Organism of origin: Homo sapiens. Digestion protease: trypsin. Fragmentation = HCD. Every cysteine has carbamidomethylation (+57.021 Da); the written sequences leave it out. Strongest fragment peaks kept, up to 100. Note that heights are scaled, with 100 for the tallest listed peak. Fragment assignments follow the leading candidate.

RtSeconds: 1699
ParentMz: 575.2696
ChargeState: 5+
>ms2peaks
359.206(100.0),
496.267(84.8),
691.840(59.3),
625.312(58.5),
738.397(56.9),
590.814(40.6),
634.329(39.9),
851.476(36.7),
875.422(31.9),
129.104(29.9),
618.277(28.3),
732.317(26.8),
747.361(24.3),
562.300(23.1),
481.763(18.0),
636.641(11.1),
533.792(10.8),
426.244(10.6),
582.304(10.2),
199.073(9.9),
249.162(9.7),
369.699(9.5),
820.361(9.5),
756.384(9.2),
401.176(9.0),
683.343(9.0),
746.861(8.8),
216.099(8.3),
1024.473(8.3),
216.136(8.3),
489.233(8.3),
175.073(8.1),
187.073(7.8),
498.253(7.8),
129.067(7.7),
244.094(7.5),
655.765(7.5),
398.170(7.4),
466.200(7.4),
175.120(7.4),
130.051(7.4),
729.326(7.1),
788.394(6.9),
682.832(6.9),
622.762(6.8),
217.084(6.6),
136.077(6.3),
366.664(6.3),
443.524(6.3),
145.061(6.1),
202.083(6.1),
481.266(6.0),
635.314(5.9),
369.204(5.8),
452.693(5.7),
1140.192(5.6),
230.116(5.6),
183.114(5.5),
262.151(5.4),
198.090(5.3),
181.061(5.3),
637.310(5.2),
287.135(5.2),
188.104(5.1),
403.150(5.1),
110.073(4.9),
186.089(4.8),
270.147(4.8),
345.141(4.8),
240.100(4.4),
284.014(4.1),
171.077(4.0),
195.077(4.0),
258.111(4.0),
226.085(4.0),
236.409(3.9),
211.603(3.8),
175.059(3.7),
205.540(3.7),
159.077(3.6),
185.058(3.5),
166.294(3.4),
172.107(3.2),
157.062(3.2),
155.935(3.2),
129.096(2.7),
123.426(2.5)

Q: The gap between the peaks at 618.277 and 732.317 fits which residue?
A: Delta = 114.040; match: asparagine (N) (residue mass 114.043).

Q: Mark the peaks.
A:
ion	m/z
y1	175.120
y2	262.151
y3	359.206
y4	496.267
y5	625.312
y6	738.397
y6^2	369.699
y7	851.476
y7^2	426.244
y9^2	533.792
y10^2	562.300
y11^2	590.814
y12^2	634.329
y13^2	691.840
b2	216.136
b5	489.233
b6	618.277
b7	732.317
b7^2	366.664
y8-18^2	481.266
y8-17^2	481.763
y11-17^2	582.304
y13-18^2	682.832
y14-18^2	746.861
y14-17^2	747.361
b8-18^2	401.176
b12-17^2	622.762
SG internal	145.061
GE-28 internal	159.077
AN internal	186.089
GE internal	187.073
NT-28 internal	188.104
NT-18 internal	198.090
ES-18 internal	199.073
NS internal	202.083
NT internal	216.099
ES internal	217.084
EN-18 internal	226.085
TQ internal	230.116
EQ-18 internal	240.100
EN internal	244.094
EQ internal	258.111
ANT internal	287.135
SEQ internal	345.141
ESGE internal	403.150
imm H	110.073

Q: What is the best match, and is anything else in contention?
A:
  SKESGENSEQANTQDSGGSQLLEHPSR, 99%

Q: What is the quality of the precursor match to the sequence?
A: Theory gives m/z 575.2646; the error is then +8.7 ppm.